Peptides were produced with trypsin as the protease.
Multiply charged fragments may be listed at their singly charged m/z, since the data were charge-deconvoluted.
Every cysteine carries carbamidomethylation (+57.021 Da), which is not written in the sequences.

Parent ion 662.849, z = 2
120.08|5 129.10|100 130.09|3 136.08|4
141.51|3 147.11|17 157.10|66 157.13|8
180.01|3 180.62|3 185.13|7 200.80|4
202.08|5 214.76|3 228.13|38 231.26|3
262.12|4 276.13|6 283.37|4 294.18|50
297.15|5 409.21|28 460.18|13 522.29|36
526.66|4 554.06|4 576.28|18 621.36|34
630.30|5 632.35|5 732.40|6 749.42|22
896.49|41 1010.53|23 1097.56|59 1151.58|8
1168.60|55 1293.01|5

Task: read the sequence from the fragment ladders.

Precursor at m/z 662.849 and 2+, hence neutral mass 1323.683 Da.

y ladder from the C-terminus, baseline water + proton = 19.018:
y1 147.11: +128.09 = K
y2 294.18: +147.07 = F
y3 409.21: +115.03 = D
y4 522.29: +113.08 = L/I
y5 621.36: +99.07 = V
y6 749.42: +128.06 = Q
y7 896.49: +147.07 = F
y8 1010.53: +114.04 = N
y9 1097.56: +87.03 = S
y10 1168.60: +71.04 = A
End of the y ladder to MH+: 156.09 = possibly R, or G + V

We read the b series from the N-terminus, starting from a proton (1.007):
b ion 157.10: +156.09 = possibly R, or G + V
b ion 228.13: +71.03 = A
b ion 576.28: +348.15 = a gap (residues unknown)

Putting the steps together: (156.09 Da)ASNFQVLDFK. This is not a full sequence. L stands for leucine or isoleucine, which have the same mass.

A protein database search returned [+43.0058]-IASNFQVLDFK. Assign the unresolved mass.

[+43.0058]-I accounts for the 156.09 gap (calc. 156.090).
Whole peptide: calculated 1323.682 Da, measured 1323.683.

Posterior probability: 85%
Peak labels: imm(F) at 120.08; a1 at 129.10; y1-NH3 at 130.09; y1 at 147.11; b1 at 157.10; internal SN at 202.08; b2 at 228.13; internal NF at 262.12; internal FQ at 276.13; y2 at 294.18; b3-H2O at 297.15; y3 at 409.21; y4 at 522.29; b5 at 576.28; y5 at 621.36; y6-NH3 at 732.40; y6 at 749.42; y7 at 896.49; y8 at 1010.53; y9 at 1097.56; y10-NH3 at 1151.58; y10 at 1168.60